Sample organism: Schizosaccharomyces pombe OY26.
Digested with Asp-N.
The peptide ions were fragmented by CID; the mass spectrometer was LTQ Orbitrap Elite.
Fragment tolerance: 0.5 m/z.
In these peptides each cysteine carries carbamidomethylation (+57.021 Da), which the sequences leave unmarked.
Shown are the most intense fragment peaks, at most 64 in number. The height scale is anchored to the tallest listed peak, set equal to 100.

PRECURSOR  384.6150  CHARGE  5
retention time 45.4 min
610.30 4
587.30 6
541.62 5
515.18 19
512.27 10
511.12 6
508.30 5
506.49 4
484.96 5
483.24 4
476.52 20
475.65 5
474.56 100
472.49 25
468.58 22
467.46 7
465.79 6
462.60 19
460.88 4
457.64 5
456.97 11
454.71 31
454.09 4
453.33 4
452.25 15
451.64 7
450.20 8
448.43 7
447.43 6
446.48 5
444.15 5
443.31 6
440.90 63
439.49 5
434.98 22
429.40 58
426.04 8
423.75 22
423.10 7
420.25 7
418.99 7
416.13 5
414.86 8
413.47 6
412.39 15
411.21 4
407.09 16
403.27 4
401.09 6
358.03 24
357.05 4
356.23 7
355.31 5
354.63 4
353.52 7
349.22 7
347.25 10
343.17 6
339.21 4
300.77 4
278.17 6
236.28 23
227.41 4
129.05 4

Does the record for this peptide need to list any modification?
The answer is no.

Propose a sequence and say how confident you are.
#1 DNRITTHSHIKGLGLKE, probability 95%

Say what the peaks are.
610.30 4 n/a
587.30 6 n/a
541.62 5 n/a
515.18 19 n/a
512.27 10 y14³⁺
511.12 6 n/a
508.30 5 n/a
506.49 4 n/a
484.96 5 n/a
483.24 4 n/a
476.52 20 n/a
475.65 5 n/a
474.56 100 y13³⁺
472.49 25 n/a
468.58 22 n/a
467.46 7 n/a
465.79 6 n/a
462.60 19 n/a
460.88 4 n/a
457.64 5 n/a
456.97 11 n/a
454.71 31 n/a
454.09 4 n/a
453.33 4 n/a
452.25 15 n/a
451.64 7 n/a
450.20 8 n/a
448.43 7 n/a
447.43 6 n/a
446.48 5 n/a
444.15 5 n/a
443.31 6 n/a
440.90 63 y12³⁺
439.49 5 n/a
434.98 22 n/a
429.40 58 y8²⁺
426.04 8 n/a
423.75 22 n/a
423.10 7 n/a
420.25 7 n/a
418.99 7 n/a
416.13 5 n/a
414.86 8 n/a
413.47 6 n/a
412.39 15 n/a
411.21 4 n/a
407.09 16 y11³⁺
403.27 4 n/a
401.09 6 n/a
358.03 24 n/a
357.05 4 n/a
356.23 7 n/a
355.31 5 n/a
354.63 4 n/a
353.52 7 n/a
349.22 7 n/a
347.25 10 n/a
343.17 6 n/a
339.21 4 n/a
300.77 4 n/a
278.17 6 n/a
236.28 23 n/a
227.41 4 n/a
129.05 4 n/a

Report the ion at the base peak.
The peak at m/z 474.56 is assigned to y13³⁺, which represents the last 13 residues (TTHSHIKGLGLKE), charge 3+.

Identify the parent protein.
RuvB-like helicase 1 (rvb1, Q9C0X6), residues 13 to 29.

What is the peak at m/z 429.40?
At m/z 429.40: y8²⁺, corresponding to the last 8 residues (IKGLGLKE), charge 2+.